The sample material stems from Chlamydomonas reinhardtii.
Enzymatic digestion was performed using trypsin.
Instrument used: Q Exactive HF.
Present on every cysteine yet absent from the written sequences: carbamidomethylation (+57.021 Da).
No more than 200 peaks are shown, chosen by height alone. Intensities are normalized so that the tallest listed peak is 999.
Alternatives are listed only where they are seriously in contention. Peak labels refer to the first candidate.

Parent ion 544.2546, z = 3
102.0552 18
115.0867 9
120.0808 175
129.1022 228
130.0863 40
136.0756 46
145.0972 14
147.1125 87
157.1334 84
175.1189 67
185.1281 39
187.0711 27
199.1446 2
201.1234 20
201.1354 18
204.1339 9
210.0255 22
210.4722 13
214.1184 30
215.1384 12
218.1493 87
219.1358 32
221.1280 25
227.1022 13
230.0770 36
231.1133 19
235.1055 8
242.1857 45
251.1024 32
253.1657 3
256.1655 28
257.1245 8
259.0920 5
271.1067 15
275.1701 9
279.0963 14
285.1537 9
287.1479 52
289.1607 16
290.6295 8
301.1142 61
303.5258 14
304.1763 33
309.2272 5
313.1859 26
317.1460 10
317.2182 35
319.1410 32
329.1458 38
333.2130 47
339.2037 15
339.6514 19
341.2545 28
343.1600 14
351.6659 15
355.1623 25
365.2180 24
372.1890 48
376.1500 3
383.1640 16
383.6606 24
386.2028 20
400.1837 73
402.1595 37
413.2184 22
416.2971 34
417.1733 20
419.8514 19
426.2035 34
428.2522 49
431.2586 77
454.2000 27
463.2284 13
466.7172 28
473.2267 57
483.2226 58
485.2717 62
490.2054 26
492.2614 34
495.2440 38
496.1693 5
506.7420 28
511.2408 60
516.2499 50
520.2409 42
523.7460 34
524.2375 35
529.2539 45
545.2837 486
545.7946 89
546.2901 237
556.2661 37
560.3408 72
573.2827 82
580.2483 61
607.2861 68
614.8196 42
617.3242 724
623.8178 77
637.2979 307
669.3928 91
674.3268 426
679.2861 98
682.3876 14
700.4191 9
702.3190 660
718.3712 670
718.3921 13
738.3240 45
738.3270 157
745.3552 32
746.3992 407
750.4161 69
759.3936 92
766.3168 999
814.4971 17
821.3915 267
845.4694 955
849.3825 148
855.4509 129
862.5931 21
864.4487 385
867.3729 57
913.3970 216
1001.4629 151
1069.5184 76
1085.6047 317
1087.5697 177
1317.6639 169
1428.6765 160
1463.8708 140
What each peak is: {"147.1125": "y1", "218.1493": "y2", "317.2182": "y3", "431.2586": "y4", "617.3242": "y6", "718.3712": "y7", "304.1763": "b2", "580.2483": "b4", "290.6295": "b4 2+", "319.1410": "b5 2+", "766.3168": "b6", "383.6606": "b6 2+", "129.1022": "y1-H2O", "130.0863": "y1-NH3", "201.1234": "y2-NH3", "287.1479": "b2-NH3", "702.3190": "b6-CH4SO", "849.3825": "b7-CH4SO", "738.3240": "a6", "285.1537": "NVA internal", "301.1142": "ADN internal", "329.1458": "DNV internal", "400.1837": "ADNV internal", "402.1595": "TADN internal", "490.2054": "RM[Oxidation]EG internal", "102.0552": "E immonium", "120.0808": "F immonium"}
Suggested sequence: FRM[Oxidation]EGEFTADNVAK - near certain
Chemical formula: C70H107N19O24S; Share of listed intensity explained: 36%; Bond coverage: 10 of 13; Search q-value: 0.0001; Protein: Protein disulfide-isomerase (PDI, O48949); Species: Chlamydomonas reinhardtii; Measured neutral mass: 1629.742 Da; Order taken from the database: F1-R2, M3-E4, A9-D10
Probable second peptide in the scan: LKVADNISVK [z=2] - b2 242.1857, y3 333.2130, b3 341.2545, y5 560.3408, y7 746.3992, y8 845.4694